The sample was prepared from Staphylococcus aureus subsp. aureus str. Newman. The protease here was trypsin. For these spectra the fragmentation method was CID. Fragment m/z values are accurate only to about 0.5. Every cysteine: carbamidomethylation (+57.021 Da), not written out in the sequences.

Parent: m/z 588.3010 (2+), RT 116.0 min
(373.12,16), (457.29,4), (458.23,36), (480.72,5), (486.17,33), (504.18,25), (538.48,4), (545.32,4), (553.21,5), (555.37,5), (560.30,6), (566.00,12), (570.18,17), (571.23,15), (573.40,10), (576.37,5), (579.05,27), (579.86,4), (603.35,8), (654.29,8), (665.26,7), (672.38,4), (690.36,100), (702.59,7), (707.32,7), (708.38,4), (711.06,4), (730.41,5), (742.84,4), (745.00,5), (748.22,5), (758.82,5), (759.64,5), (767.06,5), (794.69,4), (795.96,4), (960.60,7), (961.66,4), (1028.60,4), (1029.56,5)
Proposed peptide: (-17.03)-QFNISVEDIK [firm]
Molecular formula: C53H82N12O18
Precursor error: +0.4 ppm
Explained intensity: 62%
Bonds covered: 5 of 9
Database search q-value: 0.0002
Source protein: Trigger factor (tig, A6QHK9)
Protein positions: 389-398
Precursor neutral mass: 1174.587 Da
Stretches of unproven order: Q1-N3, E7-I9
Marked peaks: b3 at 373.12, a4 at 458.23, b4 at 486.17, y4 at 504.18, b5-H2O at 555.37, b5 at 573.40, prec-H2O^2 at 579.05, y5 at 603.35, b6-H2O at 654.29, y6 at 690.36, b9 at 1029.56